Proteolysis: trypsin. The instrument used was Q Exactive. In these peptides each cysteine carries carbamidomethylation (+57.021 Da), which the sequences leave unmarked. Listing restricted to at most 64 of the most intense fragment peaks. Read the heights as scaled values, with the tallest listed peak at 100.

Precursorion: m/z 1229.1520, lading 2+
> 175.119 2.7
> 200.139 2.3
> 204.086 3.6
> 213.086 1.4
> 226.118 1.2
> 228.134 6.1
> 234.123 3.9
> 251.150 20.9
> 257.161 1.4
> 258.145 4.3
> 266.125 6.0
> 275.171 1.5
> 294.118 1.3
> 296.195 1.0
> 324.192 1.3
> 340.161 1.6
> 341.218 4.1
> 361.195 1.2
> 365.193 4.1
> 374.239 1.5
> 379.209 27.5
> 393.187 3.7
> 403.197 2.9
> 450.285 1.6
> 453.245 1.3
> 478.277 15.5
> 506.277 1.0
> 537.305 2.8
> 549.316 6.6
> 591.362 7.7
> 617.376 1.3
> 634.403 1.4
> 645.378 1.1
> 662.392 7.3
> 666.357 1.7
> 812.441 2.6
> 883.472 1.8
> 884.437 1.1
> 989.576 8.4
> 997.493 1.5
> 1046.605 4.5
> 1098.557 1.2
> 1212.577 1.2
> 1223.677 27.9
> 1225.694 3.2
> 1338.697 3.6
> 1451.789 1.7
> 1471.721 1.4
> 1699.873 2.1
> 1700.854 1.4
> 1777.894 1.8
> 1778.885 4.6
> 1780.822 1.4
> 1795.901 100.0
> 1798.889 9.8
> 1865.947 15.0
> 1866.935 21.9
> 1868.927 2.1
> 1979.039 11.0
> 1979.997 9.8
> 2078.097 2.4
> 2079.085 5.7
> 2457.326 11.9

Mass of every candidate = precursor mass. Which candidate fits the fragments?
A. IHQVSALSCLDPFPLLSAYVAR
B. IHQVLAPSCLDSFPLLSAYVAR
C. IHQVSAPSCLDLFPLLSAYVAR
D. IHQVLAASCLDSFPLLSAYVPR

Pick B, IHQVLAPSCLDSFPLLSAYVAR. Ion types: b and y; matched: 8 for A, 14 for B, 8 for C and 11 for D.

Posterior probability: 0.99
Ions assigned: 175.119 = y1, 200.139 = internal-QV-CO, 228.134 = internal-QV, 251.150 = b2, 266.125 = internal-HQ, 341.218 = internal-QVL, 361.195 = b3-H2O, 365.193 = internal-HQV, 379.209 = b3, 450.285 = a4, 478.277 = b4, 591.362 = b5, 634.403 = a6, 645.378 = b6-NH3, 662.392 = b6, 666.357 = y6, 989.576 = y9, 1223.677 = y11, 1338.697 = y12, 1451.789 = y13, 1777.894 = y16-H2O, 1778.885 = y16-NH3, 1795.901 = y16, 1866.935 = y17, 2079.085 = y19